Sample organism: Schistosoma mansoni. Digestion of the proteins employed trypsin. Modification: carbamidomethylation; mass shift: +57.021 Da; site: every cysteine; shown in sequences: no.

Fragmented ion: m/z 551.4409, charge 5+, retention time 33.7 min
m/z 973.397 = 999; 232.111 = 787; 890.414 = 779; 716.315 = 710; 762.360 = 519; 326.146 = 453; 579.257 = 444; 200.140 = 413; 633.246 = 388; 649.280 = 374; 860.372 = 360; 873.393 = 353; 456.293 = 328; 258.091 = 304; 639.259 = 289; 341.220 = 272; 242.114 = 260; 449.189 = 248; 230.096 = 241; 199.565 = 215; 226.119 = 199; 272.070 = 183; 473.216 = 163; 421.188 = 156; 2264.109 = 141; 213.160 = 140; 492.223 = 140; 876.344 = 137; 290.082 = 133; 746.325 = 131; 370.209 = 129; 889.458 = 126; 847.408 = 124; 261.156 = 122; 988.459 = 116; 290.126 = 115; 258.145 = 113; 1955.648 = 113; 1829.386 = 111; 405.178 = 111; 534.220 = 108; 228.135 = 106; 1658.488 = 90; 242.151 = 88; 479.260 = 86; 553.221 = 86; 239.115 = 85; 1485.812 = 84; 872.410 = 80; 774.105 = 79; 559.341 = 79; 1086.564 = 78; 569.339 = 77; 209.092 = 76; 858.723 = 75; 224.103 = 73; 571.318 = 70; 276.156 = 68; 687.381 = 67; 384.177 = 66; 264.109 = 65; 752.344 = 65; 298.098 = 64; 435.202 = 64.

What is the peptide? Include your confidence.
1. STHFCLNKPGSYECVPCHSACNK: 99%

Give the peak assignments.
- y2, 261.156
- y3, 421.188
- y4, 492.223
- y5, 579.257
- y6, 716.315
- y7, 876.344
- y8, 973.397
- b3, 326.146
- b4, 473.216
- b5, 633.246
- b6, 746.325
- b7, 860.372
- b8, 988.459
- b13-18(2+), 752.344
- int. PGS-18, 224.103
- int. PGS, 242.114
- int. KPGS, 370.209
- int. PGSY, 405.178
- int. PGSYE, 534.220
- int. PCHSA, 553.221

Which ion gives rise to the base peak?
m/z 973.397 is labelled y8, which refers to the last 8 residues (PCHSACNK), charge 1+.

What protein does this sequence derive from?
Cysteine-rich with egf-like domains protein (A0A3Q0KQR3), residues 243 to 265.